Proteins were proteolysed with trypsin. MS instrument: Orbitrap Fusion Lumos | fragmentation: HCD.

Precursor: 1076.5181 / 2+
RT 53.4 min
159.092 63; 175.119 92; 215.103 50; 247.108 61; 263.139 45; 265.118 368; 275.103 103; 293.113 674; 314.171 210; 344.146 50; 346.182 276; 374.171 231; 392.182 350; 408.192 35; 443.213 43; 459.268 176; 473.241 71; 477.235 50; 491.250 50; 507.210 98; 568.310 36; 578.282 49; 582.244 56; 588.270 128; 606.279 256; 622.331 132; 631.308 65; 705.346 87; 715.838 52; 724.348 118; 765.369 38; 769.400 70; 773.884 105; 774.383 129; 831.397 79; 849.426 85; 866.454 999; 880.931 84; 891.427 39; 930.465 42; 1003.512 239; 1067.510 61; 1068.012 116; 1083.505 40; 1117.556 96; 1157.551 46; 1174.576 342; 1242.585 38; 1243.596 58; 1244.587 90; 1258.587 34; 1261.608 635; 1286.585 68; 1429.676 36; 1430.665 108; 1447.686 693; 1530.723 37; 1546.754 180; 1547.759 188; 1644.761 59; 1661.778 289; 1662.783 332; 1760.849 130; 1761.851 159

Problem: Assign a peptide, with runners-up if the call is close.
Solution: EYVVDVWSGNHPFYLGNR (confidence 0.99)

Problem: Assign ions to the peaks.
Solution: 866.454: y7, 1447.686: y12, 293.113: b2, 1261.608: y11, 265.118: a2, 392.182: b3, 1174.576: y10, 1662.783: y14 isotope, 1661.778: y14, 346.182: y3, 606.279: b5, 1003.512: y8, 374.171: b3-H2O, 314.171: int VVD, 1547.759: y13 isotope, 1546.754: y13, 459.268: y4, 1761.851: y15 isotope, 622.331: y5, 1760.849: y15, 774.383: y13++ isotope, 588.270: b5-H2O, 724.348: y12++, 1068.012: parent-NH3++, 1430.665: y12-NH3, 773.884: y13++, 275.103: b2-H2O, 1117.556: y9, 175.119: y1, 1244.587: y11-NH3, 705.346: b6, 849.426: y7-NH3, 880.931: y15++, 831.397: y14++, 473.241: b4-H2O, 769.400: y6, 1286.585: b11, 631.308: y11++, 159.092: Imm-W, 1067.510: parent-H2O++, 1644.761: y14-NH3, 1243.596: y11-H2O, 715.838: y12-NH3++, 491.250: b4, 477.235: int YVVD, 215.103: int VD, 578.282: a5, 1157.551: y10-NH3, 263.139: int YV, 930.465: y16++, 891.427: b7, 765.369: y13-NH3++, 1429.676: y12-H2O, 408.192: int PFY, 1258.587: a11